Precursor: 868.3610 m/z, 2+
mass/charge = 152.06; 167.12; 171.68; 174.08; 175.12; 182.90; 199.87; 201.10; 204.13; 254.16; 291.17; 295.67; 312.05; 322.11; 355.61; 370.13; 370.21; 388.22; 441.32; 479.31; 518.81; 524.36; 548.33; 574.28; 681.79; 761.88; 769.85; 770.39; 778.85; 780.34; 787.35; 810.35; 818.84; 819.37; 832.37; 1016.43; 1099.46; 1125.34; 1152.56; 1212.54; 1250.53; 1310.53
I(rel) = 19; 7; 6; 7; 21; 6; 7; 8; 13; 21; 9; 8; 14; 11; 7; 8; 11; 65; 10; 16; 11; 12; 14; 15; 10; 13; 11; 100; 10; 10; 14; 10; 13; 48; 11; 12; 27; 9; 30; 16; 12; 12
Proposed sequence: AKKLT[Phospho]S[Phospho]DEEGEPSGK (very high)
PTMs: phosphorylation on T5 and phosphorylation on S6; Formula: C65H112N18O33P2; Intensity explained: 33%; Bond coverage: 6 of 14; Measured neutral mass: 1734.707 Da; Order not fixed by the main ion series: A1-L4, T5-D7, G10-E11, G14-K15
Assigned peaks: 204.13: y_2 | 291.17: y_3 | 370.21: y_4-H2O | 388.22: y_4 | 441.32: b_4 | 524.36: b_5-H3PO4 | 574.28: y_6 | 819.37: precursor-H3PO4^2 | 832.37: y_8 | 1016.43: y_10-H3PO4 | 1250.53: b_11-H3PO4 | 1310.53: y_12-H3PO4

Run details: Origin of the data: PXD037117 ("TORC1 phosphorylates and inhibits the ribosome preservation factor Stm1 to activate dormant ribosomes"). Species in the dataset: Saccharomyces cerevisiae and Homo sapiens. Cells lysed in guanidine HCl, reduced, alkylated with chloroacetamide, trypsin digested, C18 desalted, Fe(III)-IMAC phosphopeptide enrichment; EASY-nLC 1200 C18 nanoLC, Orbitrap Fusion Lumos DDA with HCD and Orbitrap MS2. The sample: extract: phosphopeptides (Fe(III)-IMAC enrichment). Analysis was carried out on Orbitrap Fusion Lumos.